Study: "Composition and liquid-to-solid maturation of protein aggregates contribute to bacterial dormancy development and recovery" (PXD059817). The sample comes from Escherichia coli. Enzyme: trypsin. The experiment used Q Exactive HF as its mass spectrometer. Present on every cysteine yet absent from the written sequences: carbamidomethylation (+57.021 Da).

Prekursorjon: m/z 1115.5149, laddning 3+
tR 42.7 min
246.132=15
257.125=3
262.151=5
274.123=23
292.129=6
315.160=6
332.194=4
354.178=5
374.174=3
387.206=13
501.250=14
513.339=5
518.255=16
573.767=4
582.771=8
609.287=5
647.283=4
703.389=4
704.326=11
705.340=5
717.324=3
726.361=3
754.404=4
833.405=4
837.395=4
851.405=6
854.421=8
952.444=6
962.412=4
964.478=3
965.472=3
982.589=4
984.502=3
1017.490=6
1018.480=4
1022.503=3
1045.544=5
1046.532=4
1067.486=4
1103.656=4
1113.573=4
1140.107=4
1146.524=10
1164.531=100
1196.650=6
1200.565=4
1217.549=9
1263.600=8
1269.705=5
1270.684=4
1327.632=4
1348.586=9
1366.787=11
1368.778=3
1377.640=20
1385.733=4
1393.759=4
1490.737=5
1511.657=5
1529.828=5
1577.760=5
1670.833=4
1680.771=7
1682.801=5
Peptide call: CLINPQQYEAMYQQSINVPDTFWGEQGK
Estimated confidence: firm
Mods: only the fixed ones
Molecular formula: C148H218N38O47S2
Calculated monoisotopic mass: 3343.5278 Da
Error: -1.5 ppm
Intensity explained: 70%
Backbone bonds with an ion: 21 of 27
Protein's organism: Escherichia coli
Order not shown by the fragments: C1-L2, P5-Q6, G24-E25, Q26-K28
Interpreted peaks:
* 246.132 = a2+
* 257.125 = internal-QQ
* 274.123 = b2+
* 292.129 = internal-QY
* 332.194 = y3+
* 354.178 = internal-PQQ
* 387.206 = b3+
* 501.250 = b4+
* 518.255 = y5+
* 573.767 = y10-H2O++
* 582.771 = y10++
* 647.283 = internal-PDTFW
* 704.326 = y6+
* 717.324 = internal-PQQYEA
* 726.361 = b6+
* 833.405 = y7-H2O+
* 837.395 = b7-NH3+
* 851.405 = y7+
* 854.421 = b7+
* 952.444 = y8+
* 1017.490 = b8+
* 1067.486 = y9+
* 1146.524 = b9+
* 1164.531 = y10+
* 1217.549 = b10+
* 1263.600 = y11+
* 1348.586 = b11+
* 1377.640 = y12+
* 1490.737 = y13+
* 1511.657 = b12+
* 1577.760 = y14+